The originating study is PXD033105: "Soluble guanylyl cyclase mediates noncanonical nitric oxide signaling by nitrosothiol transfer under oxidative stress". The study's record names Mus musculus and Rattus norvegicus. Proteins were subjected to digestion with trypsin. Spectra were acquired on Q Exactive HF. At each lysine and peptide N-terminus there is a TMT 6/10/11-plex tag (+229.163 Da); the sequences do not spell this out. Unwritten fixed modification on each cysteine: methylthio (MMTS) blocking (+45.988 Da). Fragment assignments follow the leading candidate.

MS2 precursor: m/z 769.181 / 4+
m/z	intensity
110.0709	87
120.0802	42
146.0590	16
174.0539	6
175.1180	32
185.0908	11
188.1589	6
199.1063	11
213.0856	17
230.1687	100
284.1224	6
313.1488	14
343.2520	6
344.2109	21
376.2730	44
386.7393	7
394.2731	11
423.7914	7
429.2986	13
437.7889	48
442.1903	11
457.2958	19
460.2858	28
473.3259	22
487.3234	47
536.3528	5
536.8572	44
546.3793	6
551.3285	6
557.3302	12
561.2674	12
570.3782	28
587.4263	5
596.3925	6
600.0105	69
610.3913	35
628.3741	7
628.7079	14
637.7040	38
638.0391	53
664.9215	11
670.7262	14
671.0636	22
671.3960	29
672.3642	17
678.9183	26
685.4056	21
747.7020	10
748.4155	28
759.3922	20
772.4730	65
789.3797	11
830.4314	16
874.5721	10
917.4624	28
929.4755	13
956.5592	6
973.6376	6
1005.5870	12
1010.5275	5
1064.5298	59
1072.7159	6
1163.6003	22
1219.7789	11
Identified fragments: imm. H at 110.07, imm. F at 120.08, y1 at 175.12, int. PS at 185.09, int. PD at 213.09, tag ion at 230.17, int. PDA at 284.12, int. PSQ at 313.15, b3(2+) at 394.27, b4(2+) at 437.79, int. PSQE at 442.19, y4 at 460.29, b5(2+) at 487.32, b6(2+) at 536.86, b1 at 587.43, b12(3+) at 600.01, b7(2+) at 610.39, b13(3+) at 637.70, b13(3+) 13C at 638.04, b14(3+) at 670.73, b14(3+) 13C at 671.06, b14(3+) 13C2 at 671.40, y6 at 672.36, b8(2+) at 678.92, y7 at 759.39, y8 at 830.43, b4 at 874.57, y9 at 917.46, b5 at 973.64, b14(2+) at 1005.59, y10 at 1064.53, b6 at 1072.72, y11 at 1163.60, b7 at 1219.78
Interpretation: KVTSVVFHPSQELVFSASPDATIR
ID confidence: 99%
Mods: only the fixed ones | Formula: C134[13C]8H227N33[15N]2O40 | Cleavages seen: 16 of 23 | Measured neutral mass: 3072.695 Da